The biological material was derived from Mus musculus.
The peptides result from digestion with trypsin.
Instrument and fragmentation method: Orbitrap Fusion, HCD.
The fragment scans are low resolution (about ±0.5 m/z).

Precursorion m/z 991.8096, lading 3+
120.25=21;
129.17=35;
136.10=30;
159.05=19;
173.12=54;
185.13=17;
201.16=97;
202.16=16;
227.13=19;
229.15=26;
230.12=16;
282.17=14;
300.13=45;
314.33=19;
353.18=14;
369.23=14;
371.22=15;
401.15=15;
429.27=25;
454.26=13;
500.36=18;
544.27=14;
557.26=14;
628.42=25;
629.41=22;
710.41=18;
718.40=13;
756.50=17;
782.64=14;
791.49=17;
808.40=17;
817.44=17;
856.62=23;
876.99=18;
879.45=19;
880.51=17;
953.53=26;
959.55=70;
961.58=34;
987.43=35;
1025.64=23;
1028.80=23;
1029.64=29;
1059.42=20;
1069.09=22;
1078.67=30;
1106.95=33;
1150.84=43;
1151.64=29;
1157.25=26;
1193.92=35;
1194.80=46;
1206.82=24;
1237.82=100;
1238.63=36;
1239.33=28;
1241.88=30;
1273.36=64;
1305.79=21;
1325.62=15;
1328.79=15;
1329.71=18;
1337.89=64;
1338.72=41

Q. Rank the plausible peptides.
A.
1. SLVEASSSGVSVLSLCEKGDAMIM(+15.99)EETGK (prob. 90%)
2. SLVEASSSGVSVLSLCEKGDAM(+15.99)IMEETGK (prob. 5%)
The doubt is over which residue is modified.

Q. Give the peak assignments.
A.
710.41,y6
1025.64,y9
1325.62,y12
879.45,y16++
1028.80,y19++
1078.67,y20++
1106.95,y21++
1150.84,y22++
1193.92,y23++
1237.82,y24++
1273.36,y25++
1337.89,y26++
201.16,b2
300.13,b3
429.27,b4
500.36,b5
129.17,y1-H2O
1328.79,y26-H2O++
173.12,a2
282.17,b3-H2O or y5++

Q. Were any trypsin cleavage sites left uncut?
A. 1, after K18.

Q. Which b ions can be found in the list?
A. b2, b3, b4 and b5.